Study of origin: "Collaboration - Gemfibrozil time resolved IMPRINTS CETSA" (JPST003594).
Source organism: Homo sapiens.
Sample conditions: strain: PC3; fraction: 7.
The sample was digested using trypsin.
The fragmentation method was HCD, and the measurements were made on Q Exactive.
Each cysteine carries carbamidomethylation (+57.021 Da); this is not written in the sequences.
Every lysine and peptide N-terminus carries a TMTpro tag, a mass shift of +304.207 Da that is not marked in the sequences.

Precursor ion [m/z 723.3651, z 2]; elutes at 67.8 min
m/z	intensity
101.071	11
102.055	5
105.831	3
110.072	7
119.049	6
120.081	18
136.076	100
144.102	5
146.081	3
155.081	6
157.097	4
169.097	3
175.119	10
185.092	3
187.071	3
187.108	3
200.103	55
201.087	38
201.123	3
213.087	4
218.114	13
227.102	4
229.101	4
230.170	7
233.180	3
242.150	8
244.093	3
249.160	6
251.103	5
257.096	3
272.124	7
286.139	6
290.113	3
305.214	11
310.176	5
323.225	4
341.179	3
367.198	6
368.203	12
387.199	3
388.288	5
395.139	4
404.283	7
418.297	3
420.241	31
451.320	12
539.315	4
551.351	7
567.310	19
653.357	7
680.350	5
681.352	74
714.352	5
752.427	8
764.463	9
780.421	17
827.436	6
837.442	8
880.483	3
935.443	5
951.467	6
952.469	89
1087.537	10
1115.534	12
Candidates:
#1 DFNVGDYIQA	0.99
Mods: only the fixed ones
Mass error: -0.2 ppm
Intensity explained: 72%
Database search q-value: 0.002
Protein: Glycogen phosphorylase, liver form (PYGL, P06737)
Protein positions: 257-266
Termini: one end was not made by the enzyme
Order not shown by the fragments: Q9-A10
Ion assignments: 101.071 Q immonium, 120.081 F immonium, 136.076 Y immonium, 157.097 internal VG, 200.103 y2-H2O, 201.087 y2-NH3, 218.114 y2, 242.150 internal IQ, 272.124 internal VGD, 305.214 tag ion, 420.241 b1, 539.315 a2, 567.310 b2, 653.357 a3, 681.352 b3, 752.427 a4, 780.421 b4, 837.442 b5, 935.443 b6-NH3, 952.469 b6, 1087.537 a7, 1115.534 b7